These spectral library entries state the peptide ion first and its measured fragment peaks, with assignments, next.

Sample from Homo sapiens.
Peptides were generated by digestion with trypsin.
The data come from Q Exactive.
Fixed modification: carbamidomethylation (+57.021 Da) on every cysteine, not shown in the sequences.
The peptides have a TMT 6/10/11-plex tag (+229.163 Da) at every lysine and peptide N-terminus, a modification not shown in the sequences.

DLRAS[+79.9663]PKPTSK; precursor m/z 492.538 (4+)
110.071 = 9
112.087 = 5 imm R-NH3
115.086 = 9
155.125 = 5
173.149 = 10
175.119 = 5
176.159 = 5
186.152 = 5
230.170 = 100 intact tag
248.180 = 72
253.165 = 8
273.212 = 18
307.694 = 48 b3²⁺
313.196 = 5
329.215 = 16
343.212 = 6 b4²⁺
345.196 = 64 b1
366.285 = 6
367.289 = 13
372.731 = 9
376.275 = 15 y1
377.723 = 63 b5-H3PO4²⁺
386.241 = 5
386.260 = 27
386.728 = 10
394.256 = 7
400.260 = 6
403.738 = 6
410.250 = 12
418.786 = 5
430.284 = 5 a2
455.316 = 10
458.279 = 13 b2
463.307 = 18 y2
468.042 = 35 precursor-H3PO4⁴⁺
468.293 = 17 precursor-H3PO4⁴⁺ iso1
472.545 = 26
472.795 = 15
475.307 = 11
504.635 = 9
508.991 = 26
509.835 = 7 y5²⁺
514.995 = 21
558.362 = 32 y6²⁺
564.354 = 15 y3
566.342 = 8
571.012 = 6
571.344 = 13
572.015 = 12
572.349 = 26
577.014 = 5
577.348 = 12
578.018 = 6
578.351 = 16
592.873 = 4 y7-H3PO4²⁺
596.364 = 6 b3-H2O
597.353 = 13 b3-NH3
643.397 = 6 y4-H2O
661.406 = 61 y4
684.419 = 7
685.923 = 10
694.930 = 5
780.956 = 8
961.597 = 8
Est. probability: 99%